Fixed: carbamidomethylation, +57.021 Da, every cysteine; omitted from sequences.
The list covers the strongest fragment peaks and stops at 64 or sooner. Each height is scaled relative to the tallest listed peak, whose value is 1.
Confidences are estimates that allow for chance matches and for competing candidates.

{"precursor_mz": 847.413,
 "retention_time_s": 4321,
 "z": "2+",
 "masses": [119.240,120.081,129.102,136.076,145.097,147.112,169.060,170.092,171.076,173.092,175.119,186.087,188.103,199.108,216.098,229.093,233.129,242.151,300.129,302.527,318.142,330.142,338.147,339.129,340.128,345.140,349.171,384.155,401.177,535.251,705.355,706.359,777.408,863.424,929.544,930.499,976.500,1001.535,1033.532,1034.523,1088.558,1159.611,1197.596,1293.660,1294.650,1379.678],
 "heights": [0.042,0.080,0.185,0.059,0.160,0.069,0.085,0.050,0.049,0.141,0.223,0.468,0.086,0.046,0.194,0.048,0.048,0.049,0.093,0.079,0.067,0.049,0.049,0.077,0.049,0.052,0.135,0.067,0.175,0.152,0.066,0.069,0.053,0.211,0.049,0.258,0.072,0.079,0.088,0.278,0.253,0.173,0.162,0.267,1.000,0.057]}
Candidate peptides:
- ANNTPYGLSAGIWSDK (very strong, 99%)
Share of listed intensity explained: 36% | Source protein: Aldehyde dehydrogenase family protein (NMQ05_07535, A0ACD4BA85) | Protein positions: 409-424 | Measured neutral mass: 1692.811 Da | Stretches of unproven order: A1-N2, P5-Y6, S9-A10, G11-I12, S14-D15
Peak assignments: y1-H2O = 129.102, Y immonium = 136.076, y1 = 147.112, b2-NH3 = 169.060, b2 = 186.087, internal-SAG = 216.098, internal-AGI = 242.151, b3 = 300.129, internal-PYG = 318.142, internal-NNT = 330.142, y3 = 349.171, b4-NH3 = 384.155, b4 = 401.177, y4 = 535.251, y6 = 705.355, y8 = 863.424, y9 = 976.500, y10 = 1033.532

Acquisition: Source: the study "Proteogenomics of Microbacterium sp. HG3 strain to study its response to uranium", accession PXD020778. Origin (species): Microbacterium sp. Sample conditions: strain: HG3. Digest: trypsin. Spectrometer: Q Exactive HF.